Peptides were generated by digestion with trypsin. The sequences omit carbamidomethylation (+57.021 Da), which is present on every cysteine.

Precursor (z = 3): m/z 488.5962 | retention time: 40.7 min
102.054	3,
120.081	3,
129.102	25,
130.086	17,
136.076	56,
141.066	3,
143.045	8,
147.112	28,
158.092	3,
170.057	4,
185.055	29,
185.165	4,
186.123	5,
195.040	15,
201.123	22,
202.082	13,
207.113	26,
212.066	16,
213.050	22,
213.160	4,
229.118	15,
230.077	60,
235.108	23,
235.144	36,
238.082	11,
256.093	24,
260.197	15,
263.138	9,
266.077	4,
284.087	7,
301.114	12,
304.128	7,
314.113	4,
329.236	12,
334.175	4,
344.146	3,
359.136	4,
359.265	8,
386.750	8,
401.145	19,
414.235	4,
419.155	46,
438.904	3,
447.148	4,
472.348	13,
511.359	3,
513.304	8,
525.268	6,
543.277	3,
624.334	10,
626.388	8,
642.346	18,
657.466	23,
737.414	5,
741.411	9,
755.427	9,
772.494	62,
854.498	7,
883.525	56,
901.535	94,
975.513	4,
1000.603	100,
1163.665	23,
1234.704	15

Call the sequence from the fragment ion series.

A neutral mass of 1462.767 Da follows from the precursor at m/z 488.5962 with charge 3+.

Starting from water plus a proton (19.018), the y series reads from the C-terminus:
y1 147.112: +128.094 = K
y2 260.197: +113.085 = L/I
y3 359.265: +99.068 = V
y4 472.348: +113.083 = L/I
y6 657.466: +185.118 = perhaps G + K (order unknown)
y7 772.494: +115.028 = D
y8 901.535: +129.041 = E
y9 1000.603: +99.068 = V
y10 1163.665: +163.062 = Y
y11 1234.704: +71.039 = A
Step from the final y ion to the whole peptide (MH+): 229.07 = perhaps D + N (order unknown)

b series, read from the N-terminus, starting from a proton (1.007):
b2 230.077: +229.070 = perhaps D + N (order unknown)
b3 301.114: +71.037 = A

From these steps alone: [229.070]AYVED[185.118]LVLK. I and L are not distinguished.

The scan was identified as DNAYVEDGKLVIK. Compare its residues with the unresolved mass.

229.070 = DN (calculated 229.070)
185.118 = GK (calculated 185.116)
Peptide mass: 1462.767 Da (calculated).

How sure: 99%
Peak assignments:
imm(E)	102.054
y1-H2O	129.102
y1-NH3	130.086
imm(Y)	136.076
y1	147.112
internal LV-CO	185.165
internal GK	186.123
internal VE-CO	201.123
a2	202.082
internal AY-CO	207.113
b2-H2O	212.066
b2-NH3	213.050
internal LV	213.160
internal VE	229.118
b2	230.077
internal AY	235.108
internal YV-CO	235.144
y2	260.197
internal YV	263.138
b3-NH3	284.087
b3	301.114
y6^2	329.236
internal AYV	334.175
internal VED	344.146
y3	359.265
y7^2	386.750
internal DGKL	414.235
b4-NH3	447.148
y4	472.348
y6	657.466
y7	772.494
y8-H2O	883.525
y8	901.535
y9	1000.603
y10	1163.665
y11	1234.704